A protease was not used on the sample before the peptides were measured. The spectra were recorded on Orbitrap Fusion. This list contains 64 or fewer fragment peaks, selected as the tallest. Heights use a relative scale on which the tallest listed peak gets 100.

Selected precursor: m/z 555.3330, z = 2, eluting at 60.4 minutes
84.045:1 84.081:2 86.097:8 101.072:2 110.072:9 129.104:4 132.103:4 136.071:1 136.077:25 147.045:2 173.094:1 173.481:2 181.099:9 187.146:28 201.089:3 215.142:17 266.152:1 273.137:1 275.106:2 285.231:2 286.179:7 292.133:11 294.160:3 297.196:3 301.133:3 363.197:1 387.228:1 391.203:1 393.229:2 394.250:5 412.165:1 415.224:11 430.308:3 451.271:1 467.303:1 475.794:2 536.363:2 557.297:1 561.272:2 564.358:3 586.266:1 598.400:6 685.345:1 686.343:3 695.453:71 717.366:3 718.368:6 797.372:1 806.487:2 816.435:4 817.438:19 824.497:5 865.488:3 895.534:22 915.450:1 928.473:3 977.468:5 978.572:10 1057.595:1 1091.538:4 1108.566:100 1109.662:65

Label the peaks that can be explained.
132.103 y1
430.308 y4
598.400 y6
695.453 y7
824.497 y8
895.534 y9
215.142 b2
286.179 b3
415.224 b4
865.488 b9
978.572 b10
806.487 y8-18
187.146 a2
387.228 a4
1109.662 p
266.152 PPA internal
297.196 PAK internal
394.250 PPAK internal
451.271 PPAKG internal
467.303 PAKGL internal
564.358 PPAKGL internal
84.045 imm. E-18
84.081 imm. K-17
86.097 imm. L/I

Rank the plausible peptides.
TLAEPPAKGLL
Est. probability: 99%
Further peaks fit a co-eluting peptide: YQVGVHYEL, charge 2, m/z 554.28; its peaks: b2 292.133, b3 391.203, y4 561.272, y6 717.366, y7 816.435